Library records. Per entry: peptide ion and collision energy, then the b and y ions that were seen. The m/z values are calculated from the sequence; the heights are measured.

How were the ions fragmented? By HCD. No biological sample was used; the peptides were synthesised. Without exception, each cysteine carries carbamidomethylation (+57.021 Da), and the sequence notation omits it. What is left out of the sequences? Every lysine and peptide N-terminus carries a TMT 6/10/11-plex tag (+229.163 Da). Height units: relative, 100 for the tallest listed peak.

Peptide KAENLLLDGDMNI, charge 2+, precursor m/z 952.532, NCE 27
246.1448	8	y2
377.1853	4	y3
564.3631	19	b6(2+)
587.4281	5	b1
620.9051	19	b7(2+)
658.4652	3	b2
664.2607	4	y6
678.4186	96	b8(2+)
706.9293	7	b9(2+)
764.4427	100	b10(2+)
777.3447	6	y7
787.5078	2	b3
829.9630	48	b11(2+)
886.9845	80	b12(2+)
890.4288	3	y8
901.5507	4	b4
1014.6348	7	b5
1127.7189	12	b6
1240.8030	11	b7
1355.8298	6	b8
1527.8783	4	b10

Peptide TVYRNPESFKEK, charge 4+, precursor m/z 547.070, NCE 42
331.2179	39	b1
375.2290	87	b4(2+)
376.2757	49	y1
409.2446	2	y6(3+)
430.2863	83	b2
431.7917	23	y3(2+)
432.2505	36	b5(2+)
441.5955	8	y7(3+)
505.3183	64	y2
531.6436	3	y9(3+)
545.2982	17	b7(2+)
548.8420	89	y5(2+)
560.9873	3	b10(3+)
585.9980	5	y10(3+)
588.8141	7	b8(2+)
593.3496	45	b3
604.0015	9	b11(3+)
613.3633	37	y6(2+)
619.0208	13	y11(3+)
661.8896	100	y7(2+)
718.9111	27	y8(2+)
749.4507	10	b4
863.4937	3	b5
905.4986	3	b11(2+)
1089.5890	2	b7
1096.6766	3	y5

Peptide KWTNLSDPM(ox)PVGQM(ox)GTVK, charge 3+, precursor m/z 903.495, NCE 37
294.2177	1	b1(2+)
376.2757	30	y1
387.2574	2	b2(2+)
437.7812	4	b3(2+)
475.3441	15	y2
494.8026	16	b4(2+)
551.3447	10	b5(2+)
576.3918	7	y3
581.3286	12	y9(2+)
587.4281	14	b1
594.8607	10	b6(2+)
633.4133	28	y4
652.3741	100	b7(2+)
700.9006	16	b8(2+)
703.3727	1	y11(2+)
773.5074	5	b2
774.4183	13	b9(2+)
780.4487	8	y5
872.4788	2	b11(2+)
874.5551	4	b3
908.5073	2	y6
965.5287	15	y7
988.5980	12	b4
1064.5972	2	y8
1101.6821	10	b5
1161.6499	10	y9
1188.7141	7	b6
1303.7411	43	b7
1400.7938	2	b8
1547.8292	2	b9

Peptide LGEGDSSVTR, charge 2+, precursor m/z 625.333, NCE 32
175.1190	34	y1
276.1666	4	y2
343.2543	25	b1
375.2350	2	y3
400.2757	5	b2
462.2671	2	y4
529.3184	17	b3
549.2991	100	y5
586.3398	3	b4
664.3260	1	y6
701.3668	87	b5
721.3475	17	y7
788.3987	7	b6
850.3901	4	y8
875.4308	22	b7
907.4116	38	y9
974.4992	21	b8
1075.5469	17	b9

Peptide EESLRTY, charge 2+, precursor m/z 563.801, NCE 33
182.0812	24	y1
283.1288	43	y2
359.2128	20	b1
422.7399	100	b5(2+)
473.2638	37	b6(2+)
488.2554	29	b2
552.3140	10	y4
575.2874	35	b3
639.3461	31	y5
688.3715	24	b4
768.3887	24	y6

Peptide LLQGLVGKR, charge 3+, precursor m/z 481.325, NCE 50
175.1190	53	y1
343.2543	100	b1
344.7370	2	y4(2+)
429.7898	2	y6(2+)
456.3383	66	b2
493.8191	2	y7(2+)
532.3768	7	y2
550.3611	3	y8(2+)
584.3969	41	b3
589.3983	4	y3
641.4184	46	b4
688.4667	4	y4
754.5024	8	b5
853.5709	2	b6
858.5723	8	y6
986.6309	4	y7
1099.7148	2	y8